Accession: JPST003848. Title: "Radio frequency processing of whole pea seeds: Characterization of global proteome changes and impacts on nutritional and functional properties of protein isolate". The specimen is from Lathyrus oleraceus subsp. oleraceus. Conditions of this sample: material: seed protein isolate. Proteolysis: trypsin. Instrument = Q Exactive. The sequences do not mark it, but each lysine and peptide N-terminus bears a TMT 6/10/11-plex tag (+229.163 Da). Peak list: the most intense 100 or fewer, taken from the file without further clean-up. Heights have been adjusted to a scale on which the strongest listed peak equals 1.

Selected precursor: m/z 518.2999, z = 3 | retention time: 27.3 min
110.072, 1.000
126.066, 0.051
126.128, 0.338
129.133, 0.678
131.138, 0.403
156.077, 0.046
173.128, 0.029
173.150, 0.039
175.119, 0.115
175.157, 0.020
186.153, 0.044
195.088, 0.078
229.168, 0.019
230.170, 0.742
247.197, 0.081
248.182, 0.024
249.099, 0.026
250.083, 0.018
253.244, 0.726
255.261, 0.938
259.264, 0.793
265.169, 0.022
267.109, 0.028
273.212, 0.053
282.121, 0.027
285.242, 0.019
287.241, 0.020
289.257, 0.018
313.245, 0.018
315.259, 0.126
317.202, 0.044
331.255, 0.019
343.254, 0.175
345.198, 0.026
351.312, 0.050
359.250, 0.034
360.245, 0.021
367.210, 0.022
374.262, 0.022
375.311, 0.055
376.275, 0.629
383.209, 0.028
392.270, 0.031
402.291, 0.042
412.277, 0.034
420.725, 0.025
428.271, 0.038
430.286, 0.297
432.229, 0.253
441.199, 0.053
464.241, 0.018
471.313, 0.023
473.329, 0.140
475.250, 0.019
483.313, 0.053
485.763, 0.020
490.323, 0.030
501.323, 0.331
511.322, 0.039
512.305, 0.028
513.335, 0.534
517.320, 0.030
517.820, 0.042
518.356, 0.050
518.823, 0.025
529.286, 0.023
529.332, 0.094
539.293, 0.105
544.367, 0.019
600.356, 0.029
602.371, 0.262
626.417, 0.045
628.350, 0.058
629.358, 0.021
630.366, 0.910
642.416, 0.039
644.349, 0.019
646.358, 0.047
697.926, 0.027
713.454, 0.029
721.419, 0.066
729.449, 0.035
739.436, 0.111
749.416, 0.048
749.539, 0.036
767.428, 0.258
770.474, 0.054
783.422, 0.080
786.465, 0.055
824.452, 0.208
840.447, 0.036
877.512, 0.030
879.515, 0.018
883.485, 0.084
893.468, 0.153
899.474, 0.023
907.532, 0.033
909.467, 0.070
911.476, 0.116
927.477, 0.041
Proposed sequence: LSAEH(+15.99)GSLHK
Confidence: toss-up
Alternatives: LSAEHGSLH(+15.99)K (long shot)
Measured neutral mass: 1551.878 Da
Peak assignments (top candidate):
m/z 376.28: y1 +K
m/z 513.34: y2 +H
m/z 626.42: y3 +L
m/z 713.45: y4 +S
m/z 770.47: y5 +G
m/z 343.25: b1 +L
m/z 430.29: b2 +S
m/z 501.32: b3 +A
m/z 630.37: b4 +E
m/z 783.42: b5 +H(+15.99)
m/z 840.45: b6 +G
m/z 420.73: b6++
m/z 927.48: b7 +S
m/z 464.24: b7++
m/z 359.25: y1-NH3
m/z 412.28: b2-H2O
m/z 483.31: b3-H2O
m/z 383.21: b5-H2O++
m/z 909.47: b7-H2O
m/z 315.26: a1
m/z 402.29: a2
m/z 473.33: a3
m/z 602.37: a4
m/z 899.47: a7
m/z 512.31: precursor-H2O+++
m/z 110.07: immonium H
m/z 230.17: cleaved tag
m/z 126.13: reporter
m/z 129.13: reporter
m/z 131.14: reporter